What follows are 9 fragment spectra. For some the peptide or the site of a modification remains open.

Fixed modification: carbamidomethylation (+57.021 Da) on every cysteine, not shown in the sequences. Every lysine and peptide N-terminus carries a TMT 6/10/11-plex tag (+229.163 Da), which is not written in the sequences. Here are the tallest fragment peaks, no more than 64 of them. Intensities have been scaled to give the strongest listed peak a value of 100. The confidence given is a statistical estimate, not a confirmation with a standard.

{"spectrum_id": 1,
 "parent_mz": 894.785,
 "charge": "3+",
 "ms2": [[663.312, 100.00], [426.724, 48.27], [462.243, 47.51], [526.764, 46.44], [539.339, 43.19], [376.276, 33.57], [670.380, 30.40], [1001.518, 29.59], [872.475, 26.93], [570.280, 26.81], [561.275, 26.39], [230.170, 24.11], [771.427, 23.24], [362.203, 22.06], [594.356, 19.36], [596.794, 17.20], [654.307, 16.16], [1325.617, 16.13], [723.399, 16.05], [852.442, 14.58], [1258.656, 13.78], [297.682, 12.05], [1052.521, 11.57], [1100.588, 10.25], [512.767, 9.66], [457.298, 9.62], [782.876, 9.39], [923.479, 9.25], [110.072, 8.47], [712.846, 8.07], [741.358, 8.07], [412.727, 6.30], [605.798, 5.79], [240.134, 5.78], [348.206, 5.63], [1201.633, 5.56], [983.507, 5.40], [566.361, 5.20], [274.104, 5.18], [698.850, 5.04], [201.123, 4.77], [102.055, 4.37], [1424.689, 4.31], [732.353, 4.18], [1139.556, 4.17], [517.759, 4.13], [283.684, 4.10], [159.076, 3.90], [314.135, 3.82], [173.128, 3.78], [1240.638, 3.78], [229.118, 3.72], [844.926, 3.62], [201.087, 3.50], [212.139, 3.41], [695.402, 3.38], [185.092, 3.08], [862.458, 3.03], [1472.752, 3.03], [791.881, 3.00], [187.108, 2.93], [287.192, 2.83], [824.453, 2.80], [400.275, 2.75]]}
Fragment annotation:
376.28 y1
539.34 y2
670.38 y3
771.43 y4
872.48 y5
1001.52 y6
1100.59 y7
1201.63 y8
1258.66 y9
1472.75 y11
287.19 b1
400.28 b2
457.30 b3
594.36 b4
297.68 b4^2+
723.40 b5
362.20 b5^2+
852.44 b6
426.72 b6^2+
923.48 b7
462.24 b7^2+
1052.52 b8
526.76 b8^2+
1139.56 b9
570.28 b9^2+
605.80 b10^2+
1325.62 b11
663.31 b11^2+
1424.69 b12
712.85 b12^2+
741.36 b13^2+
791.88 b14^2+
983.51 y6-H2O
1240.64 y9-H2O
517.76 b8-H2O^2+
561.28 b9-H2O^2+
596.79 b10-H2O^2+
654.31 b11-H2O^2+
732.35 b13-H2O^2+
782.88 b14-H2O^2+
566.36 a4
695.40 a5
159.08 internal SA
173.13 internal TV-CO
201.09 internal EA
201.12 internal TV
229.12 internal VE
274.10 internal SAD
102.06 imm(E)
110.07 imm(H)
230.17 whole tag
Rank 1: GLGHEEAESADVGTVETTMYK - secure
Elemental formula: C109[13C]8H186N26[15N]2O41S
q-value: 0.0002
Species: Rattus norvegicus
Residues the ladder does not order: none

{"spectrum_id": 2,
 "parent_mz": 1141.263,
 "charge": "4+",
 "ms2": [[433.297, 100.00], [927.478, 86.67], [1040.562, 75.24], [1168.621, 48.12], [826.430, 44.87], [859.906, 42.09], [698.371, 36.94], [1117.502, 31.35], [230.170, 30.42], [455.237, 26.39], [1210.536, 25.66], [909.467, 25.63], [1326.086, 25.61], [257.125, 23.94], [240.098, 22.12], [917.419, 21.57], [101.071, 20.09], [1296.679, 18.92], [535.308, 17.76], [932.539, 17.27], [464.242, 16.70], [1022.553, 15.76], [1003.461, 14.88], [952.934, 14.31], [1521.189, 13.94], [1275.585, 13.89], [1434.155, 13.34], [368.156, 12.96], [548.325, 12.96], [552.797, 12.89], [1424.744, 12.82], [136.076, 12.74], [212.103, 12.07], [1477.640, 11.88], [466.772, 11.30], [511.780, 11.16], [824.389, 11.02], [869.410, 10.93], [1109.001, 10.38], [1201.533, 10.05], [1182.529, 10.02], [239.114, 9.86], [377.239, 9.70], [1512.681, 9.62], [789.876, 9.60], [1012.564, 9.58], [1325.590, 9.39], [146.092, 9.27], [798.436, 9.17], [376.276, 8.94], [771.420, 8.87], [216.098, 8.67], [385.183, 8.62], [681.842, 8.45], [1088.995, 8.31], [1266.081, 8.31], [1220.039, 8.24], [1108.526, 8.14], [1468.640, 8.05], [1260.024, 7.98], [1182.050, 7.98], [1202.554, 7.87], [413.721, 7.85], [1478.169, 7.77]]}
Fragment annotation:
376.28 y1
433.30 y2
548.33 y3
932.54 y6
466.77 y6^2+
552.80 y8^2+
681.84 y10^2+
789.88 y12^2+
377.24 b1
535.31 b3
698.37 b4
826.43 b5
927.48 b6
1040.56 b7
1168.62 b8
1296.68 b9
1424.74 b10
824.39 y13-H3PO4^2+
859.91 y14-H3PO4^2+
917.42 y15-H3PO4^2+
952.93 y16-H3PO4^2+
1003.46 y17-H3PO4^2+
1089.00 y19-H3PO4^2+
1117.50 y20-H3PO4^2+
1210.54 y22-H3PO4^2+
1325.59 y24-H3PO4^2+
909.47 b6-H2O
1022.55 b7-H2O
798.44 a5
1012.56 a7
216.10 internal QS
257.13 internal QQ
385.18 internal QQQ
101.07 imm(Q)
136.08 imm(Y)
230.17 whole tag
1326.09 y24-H3PO4^2+ M+1
Rank 1: FTGYQTIQQQSSSETEGEGGNTADAS(+79.97)SEEEGDRVEDGK - probable; FTGYQTIQQQSSSETEGEGGNTADASS(+79.97)EEEGDRVEDGK - outside chance
Elemental formula: C177[13C]8H288N49[15N]2O81P
Species: Rattus norvegicus
Residues the ladder does not order: T2-G3, S11-S26, S27-E28, G31-D32, R33-E35

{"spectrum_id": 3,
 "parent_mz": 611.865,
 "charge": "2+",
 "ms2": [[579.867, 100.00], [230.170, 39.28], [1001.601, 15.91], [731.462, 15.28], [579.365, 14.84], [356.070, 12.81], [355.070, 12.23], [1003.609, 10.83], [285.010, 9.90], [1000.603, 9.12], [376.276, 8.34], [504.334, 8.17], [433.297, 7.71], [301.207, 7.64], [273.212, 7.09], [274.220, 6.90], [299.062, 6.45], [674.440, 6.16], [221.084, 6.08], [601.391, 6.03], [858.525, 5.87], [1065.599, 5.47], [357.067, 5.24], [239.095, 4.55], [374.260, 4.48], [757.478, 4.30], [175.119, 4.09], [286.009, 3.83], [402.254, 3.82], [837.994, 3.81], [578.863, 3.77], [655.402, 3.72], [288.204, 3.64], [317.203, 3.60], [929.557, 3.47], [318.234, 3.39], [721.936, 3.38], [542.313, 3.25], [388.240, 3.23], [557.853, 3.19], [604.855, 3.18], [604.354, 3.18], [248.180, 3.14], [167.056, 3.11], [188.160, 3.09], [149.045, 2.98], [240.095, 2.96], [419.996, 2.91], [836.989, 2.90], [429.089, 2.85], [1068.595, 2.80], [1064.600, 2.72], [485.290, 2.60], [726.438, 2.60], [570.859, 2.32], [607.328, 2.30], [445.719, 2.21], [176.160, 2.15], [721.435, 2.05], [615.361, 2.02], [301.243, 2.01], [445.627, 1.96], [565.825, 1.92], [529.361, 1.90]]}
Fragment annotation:
376.28 y1
433.30 y2
504.33 y3
674.44 y5
301.21 b1
402.25 b2
757.48 y6-CH4SO
858.53 y7-CH4SO
485.29 b3-CH4SO
542.31 b4-CH4SO
655.40 b5-CH4SO
726.44 b6-CH4SO
273.21 a1
374.26 a2
579.87 parent-CH4SO^2+
230.17 whole tag
Rank 1: ATM(+15.99)GLAGK - probable
Elemental formula: C47[13C]8H97N11[15N]2O15S
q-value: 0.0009
Species: Rattus norvegicus
Residues the ladder does not order: G4-L5

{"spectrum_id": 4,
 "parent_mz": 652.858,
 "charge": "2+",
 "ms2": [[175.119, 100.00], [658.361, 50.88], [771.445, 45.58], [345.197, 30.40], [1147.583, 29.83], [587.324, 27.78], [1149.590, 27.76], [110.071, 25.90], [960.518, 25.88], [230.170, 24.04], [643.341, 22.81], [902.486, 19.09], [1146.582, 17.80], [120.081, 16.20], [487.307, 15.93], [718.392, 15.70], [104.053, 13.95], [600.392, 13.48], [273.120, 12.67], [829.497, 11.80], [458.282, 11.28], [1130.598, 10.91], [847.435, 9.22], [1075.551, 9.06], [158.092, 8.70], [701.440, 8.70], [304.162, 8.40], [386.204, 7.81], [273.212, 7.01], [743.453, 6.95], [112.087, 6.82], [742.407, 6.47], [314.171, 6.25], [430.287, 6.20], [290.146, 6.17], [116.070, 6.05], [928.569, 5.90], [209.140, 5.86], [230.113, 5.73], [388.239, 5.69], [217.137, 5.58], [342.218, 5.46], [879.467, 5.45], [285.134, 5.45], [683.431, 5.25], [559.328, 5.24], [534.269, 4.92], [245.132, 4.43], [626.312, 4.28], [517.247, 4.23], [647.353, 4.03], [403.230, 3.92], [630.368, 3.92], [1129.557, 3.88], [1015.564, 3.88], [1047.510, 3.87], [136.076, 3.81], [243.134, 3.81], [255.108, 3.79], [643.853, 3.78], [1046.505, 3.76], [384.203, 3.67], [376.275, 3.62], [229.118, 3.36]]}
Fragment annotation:
175.12 y1
290.15 y2
403.23 y3
534.27 y4
647.35 y5
718.39 y6
847.44 y7
960.52 y8
345.20 b1
458.28 b2
587.32 b3
658.36 b4
771.45 b5
902.49 b6
1015.56 b7
1130.60 b8
158.09 y1-NH3
273.12 y2-NH3
386.20 y3-NH3
517.25 y4-NH3
430.29 a2
559.33 a3
630.37 a4
743.45 a5
643.85 parent-H2O^2+
217.14 internal LM-CO
229.12 internal LD
243.13 internal LE
245.13 internal LM
314.17 internal LEA
104.05 imm(M)
112.09 imm(R-NH3)
230.17 whole tag
Rank 1: DLEALMLDR - secure
Elemental formula: C53[13C]4H98N13[15N]O18S
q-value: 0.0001
Species: Rattus norvegicus
Residues the ladder does not order: none

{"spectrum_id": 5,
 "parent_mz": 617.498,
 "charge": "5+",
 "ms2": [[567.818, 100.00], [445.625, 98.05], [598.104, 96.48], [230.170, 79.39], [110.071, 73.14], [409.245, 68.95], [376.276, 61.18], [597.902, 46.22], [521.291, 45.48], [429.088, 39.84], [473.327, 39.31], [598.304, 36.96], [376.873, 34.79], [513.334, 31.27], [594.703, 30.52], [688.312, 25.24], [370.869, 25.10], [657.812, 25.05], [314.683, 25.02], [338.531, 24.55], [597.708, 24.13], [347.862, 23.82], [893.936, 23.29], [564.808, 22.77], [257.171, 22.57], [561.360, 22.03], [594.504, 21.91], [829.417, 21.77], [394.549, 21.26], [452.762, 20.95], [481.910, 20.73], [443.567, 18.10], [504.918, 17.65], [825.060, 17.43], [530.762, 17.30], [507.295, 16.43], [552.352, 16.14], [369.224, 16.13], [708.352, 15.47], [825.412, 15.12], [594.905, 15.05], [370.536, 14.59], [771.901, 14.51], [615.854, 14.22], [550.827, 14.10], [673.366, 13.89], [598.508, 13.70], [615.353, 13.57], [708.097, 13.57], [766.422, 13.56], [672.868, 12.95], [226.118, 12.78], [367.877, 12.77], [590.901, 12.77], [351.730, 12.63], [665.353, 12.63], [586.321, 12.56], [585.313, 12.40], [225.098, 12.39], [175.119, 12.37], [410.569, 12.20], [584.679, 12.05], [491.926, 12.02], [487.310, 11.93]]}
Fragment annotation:
376.28 y1
513.33 y2
257.17 y2^2+
314.68 y3^2+
550.83 y5^2+
615.35 y6^2+
410.57 y6^3+
672.87 y7^2+
491.93 y8^3+
351.73 b2^2+
409.25 b3^2+
452.76 b4^2+
521.29 b5^2+
347.86 b5^3+
564.81 b6^2+
376.87 b6^3+
443.57 b8^3+
481.91 b9^3+
771.90 y9-H3PO4^2+
829.42 y10-H3PO4^2+
893.94 y11-H3PO4^2+
597.90 parent-H3PO4^5+
110.07 imm(H)
230.17 whole tag
598.10 parent-H3PO4^5+ M+1
598.30 parent-H3PO4^5+ M+2
598.51 parent-H3PO4^5+ M+3
615.85 y6^2+ M+1
673.37 y7^2+ M+1
Rank 1: KDDSHSAEDS(+79.97)EDEKDDHK - probable
Elemental formula: C113[13C]16H204N29[15N]4O51P
Residues the ladder does not order: K1-D2, A7-E8, K14-D15

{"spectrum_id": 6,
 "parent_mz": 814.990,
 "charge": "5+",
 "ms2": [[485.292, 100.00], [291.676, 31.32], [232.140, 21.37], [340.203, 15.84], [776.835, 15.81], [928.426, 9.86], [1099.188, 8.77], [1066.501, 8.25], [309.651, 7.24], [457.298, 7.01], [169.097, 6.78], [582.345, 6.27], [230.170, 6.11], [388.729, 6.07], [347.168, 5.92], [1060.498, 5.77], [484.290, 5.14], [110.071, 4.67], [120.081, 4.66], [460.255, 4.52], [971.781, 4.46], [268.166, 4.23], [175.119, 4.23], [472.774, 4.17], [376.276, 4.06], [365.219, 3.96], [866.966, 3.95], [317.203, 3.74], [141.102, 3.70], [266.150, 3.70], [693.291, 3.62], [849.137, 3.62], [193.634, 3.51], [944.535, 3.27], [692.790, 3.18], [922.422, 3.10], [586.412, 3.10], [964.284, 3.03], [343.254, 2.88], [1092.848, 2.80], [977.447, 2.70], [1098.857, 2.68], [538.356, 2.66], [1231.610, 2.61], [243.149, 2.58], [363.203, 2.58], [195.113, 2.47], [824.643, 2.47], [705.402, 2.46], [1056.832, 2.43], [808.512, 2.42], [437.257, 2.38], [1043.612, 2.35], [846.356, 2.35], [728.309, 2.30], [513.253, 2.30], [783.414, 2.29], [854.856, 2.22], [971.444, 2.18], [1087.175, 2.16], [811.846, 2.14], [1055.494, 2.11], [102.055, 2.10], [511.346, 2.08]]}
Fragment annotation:
175.12 y1
232.14 y2
347.17 y3
309.65 y5^2+
692.79 y13^2+
728.31 y14^2+
776.84 y15^2+
317.20 b1
485.29 b3
582.35 b4
944.54 b8
1043.61 b9
854.86 y17-H3PO4^2+
457.30 a3
141.10 internal PA-CO
169.10 internal PA
195.11 internal PP
266.15 internal PAP
268.17 internal PAV
363.20 internal PAPP
365.22 internal PPAV
460.26 internal PAPPP
102.06 imm(E)
120.08 imm(F)
230.17 whole tag
693.29 y13^2+ M+1
Rank 1: SPAPPPPAVFPAARPEPGEGLSS(+79.97)PAGGSYETGDRDDGR - favoured; SPAPPPPAVFPAARPEPGEGLS(+79.97)SPAGGSYETGDRDDGR - outside chance
Species: Rattus norvegicus

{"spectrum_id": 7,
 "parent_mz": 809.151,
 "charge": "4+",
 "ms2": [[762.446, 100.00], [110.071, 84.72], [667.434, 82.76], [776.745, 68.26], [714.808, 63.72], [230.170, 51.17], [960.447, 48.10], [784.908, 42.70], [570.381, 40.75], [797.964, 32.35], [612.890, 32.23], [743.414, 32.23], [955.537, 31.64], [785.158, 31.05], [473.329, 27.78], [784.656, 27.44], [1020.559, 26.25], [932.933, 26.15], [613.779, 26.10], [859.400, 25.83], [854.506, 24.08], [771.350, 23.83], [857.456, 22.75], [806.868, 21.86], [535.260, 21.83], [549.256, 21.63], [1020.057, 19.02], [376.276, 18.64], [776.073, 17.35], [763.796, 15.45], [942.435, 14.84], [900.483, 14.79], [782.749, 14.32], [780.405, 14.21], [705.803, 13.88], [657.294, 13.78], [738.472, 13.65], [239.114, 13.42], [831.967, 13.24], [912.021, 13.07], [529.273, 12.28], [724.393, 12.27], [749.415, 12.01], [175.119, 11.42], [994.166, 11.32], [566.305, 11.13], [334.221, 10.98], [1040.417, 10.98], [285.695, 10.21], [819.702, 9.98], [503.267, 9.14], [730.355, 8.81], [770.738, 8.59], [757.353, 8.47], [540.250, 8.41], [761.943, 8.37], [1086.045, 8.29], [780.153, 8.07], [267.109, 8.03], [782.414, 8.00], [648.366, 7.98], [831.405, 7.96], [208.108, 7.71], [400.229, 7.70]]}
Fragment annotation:
376.28 y1
473.33 y2
570.38 y3
285.70 y3^2+
667.43 y4
334.22 y4^2+
738.47 y5
612.89 y7^2+
762.45 y10^2+
797.96 y11^2+
854.51 y12^2+
912.02 y13^2+
955.54 y14^2+
1020.06 y15^2+
503.27 b3
763.80 b12^2+
730.36 b6-H3PO4
859.40 b7-H3PO4
960.45 b8-H3PO4
1040.42 b8-H2O
549.26 b9-H3PO4^2+
613.78 b10-H3PO4^2+
657.29 b11-H3PO4^2+
714.81 b12-H3PO4^2+
771.35 b13-H3PO4^2+
806.87 b14-H3PO4^2+
784.66 parent-H3PO4^4+
239.11 internal TH
267.11 internal HE
857.46 internal PSDKEA
110.07 imm(H)
230.17 whole tag
784.91 parent-H3PO4^4+ M+1
785.16 parent-H3PO4^4+ M+2
1020.56 y15^2+ M+1
Rank 1: GSET(+79.97)GSETHESDLAPSDKEAPPPK - uncertain; GSETGS(+79.97)ETHESDLAPSDKEAPPPK - outside chance

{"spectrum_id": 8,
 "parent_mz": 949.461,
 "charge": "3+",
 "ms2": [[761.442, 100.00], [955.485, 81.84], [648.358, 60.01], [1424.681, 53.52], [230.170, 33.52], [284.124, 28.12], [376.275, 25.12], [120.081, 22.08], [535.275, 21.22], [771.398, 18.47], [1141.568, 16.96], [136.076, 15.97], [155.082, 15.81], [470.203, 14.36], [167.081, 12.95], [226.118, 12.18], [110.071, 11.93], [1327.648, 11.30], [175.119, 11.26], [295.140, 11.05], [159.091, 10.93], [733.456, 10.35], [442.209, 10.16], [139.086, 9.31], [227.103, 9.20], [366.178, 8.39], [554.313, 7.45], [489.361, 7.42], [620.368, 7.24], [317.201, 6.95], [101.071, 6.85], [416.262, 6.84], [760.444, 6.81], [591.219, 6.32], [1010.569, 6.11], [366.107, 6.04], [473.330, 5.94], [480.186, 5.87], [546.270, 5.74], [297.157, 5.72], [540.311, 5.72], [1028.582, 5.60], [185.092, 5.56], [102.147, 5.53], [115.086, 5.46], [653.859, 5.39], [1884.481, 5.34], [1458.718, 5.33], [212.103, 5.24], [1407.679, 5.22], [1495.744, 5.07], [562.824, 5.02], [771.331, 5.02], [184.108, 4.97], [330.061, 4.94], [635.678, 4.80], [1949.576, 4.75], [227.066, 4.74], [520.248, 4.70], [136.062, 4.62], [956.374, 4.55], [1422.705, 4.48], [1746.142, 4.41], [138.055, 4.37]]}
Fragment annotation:
175.12 y1
416.26 y4
771.40 y7
955.49 y9
1141.57 y10
1424.68 y13
317.20 b1
535.28 b3
648.36 b4
761.44 b5
620.37 a4
155.08 internal PG
167.08 internal PS-H2O
185.09 internal PS
226.12 internal PQ
227.10 internal PE
284.12 internal PGE
297.16 internal PQA
366.11 internal PTS(+79.97)
470.20 internal PGEW
591.22 internal PTS(+79.97)PQ
101.07 imm(Q)
159.09 imm(W)
230.17 whole tag
Rank 1: SMSLIPTS(+79.97)PQAPGEWPSPEELGAR - favoured; SMSLIPT(+79.97)SPQAPGEWPSPEELGAR - outside chance
Species: Rattus norvegicus

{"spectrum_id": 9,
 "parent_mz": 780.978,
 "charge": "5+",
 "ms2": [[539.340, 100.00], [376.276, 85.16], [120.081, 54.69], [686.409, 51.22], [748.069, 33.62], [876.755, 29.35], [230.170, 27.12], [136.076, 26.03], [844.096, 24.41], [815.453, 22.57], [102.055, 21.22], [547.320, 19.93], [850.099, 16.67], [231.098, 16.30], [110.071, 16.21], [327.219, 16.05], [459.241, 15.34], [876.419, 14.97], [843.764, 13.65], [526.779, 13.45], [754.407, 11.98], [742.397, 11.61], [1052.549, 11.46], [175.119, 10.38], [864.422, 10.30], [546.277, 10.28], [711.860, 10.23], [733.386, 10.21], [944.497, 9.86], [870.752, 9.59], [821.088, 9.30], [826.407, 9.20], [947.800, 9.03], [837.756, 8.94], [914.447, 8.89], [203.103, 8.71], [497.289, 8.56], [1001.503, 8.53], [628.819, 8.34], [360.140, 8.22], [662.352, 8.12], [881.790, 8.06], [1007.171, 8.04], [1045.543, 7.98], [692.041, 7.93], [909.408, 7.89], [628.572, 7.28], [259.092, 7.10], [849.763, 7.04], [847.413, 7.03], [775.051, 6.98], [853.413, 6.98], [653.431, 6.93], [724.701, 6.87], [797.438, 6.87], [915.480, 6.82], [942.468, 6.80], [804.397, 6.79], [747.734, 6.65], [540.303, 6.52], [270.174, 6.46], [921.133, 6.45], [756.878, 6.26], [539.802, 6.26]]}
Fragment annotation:
376.28 y1
539.34 y2
270.17 y2^2+
686.41 y3
815.45 y4
944.50 y5
1045.54 y6
909.41 y18^3+
459.24 b2
539.80 b7^2+
711.86 b10^2+
797.44 y4-H2O
203.10 internal TE-CO
231.10 internal TE
259.09 internal EE
360.14 internal TEE
102.06 imm(E)
110.07 imm(H)
120.08 imm(F)
136.08 imm(Y)
230.17 whole tag
540.30 b7^2+ M+1
Rank 1: NDHLNVRPSCPSKQS(+79.97)S(+79.97)TESITEEFYK - outside chance; NDHLNVRPSCPS(+79.97)KQS(+79.97)STESITEEFYK - outside chance; NDHLNVRPSCPS(+79.97)KQSS(+79.97)TESITEEFYK - outside chance; NDHLNVRPSCPSKQS(+79.97)STES(+79.97)ITEEFYK - outside chance

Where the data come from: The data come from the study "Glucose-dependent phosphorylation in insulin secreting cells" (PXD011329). Source organism: Rattus norvegicus. The protease used was trypsin. MS instrument: LTQ Orbitrap Elite.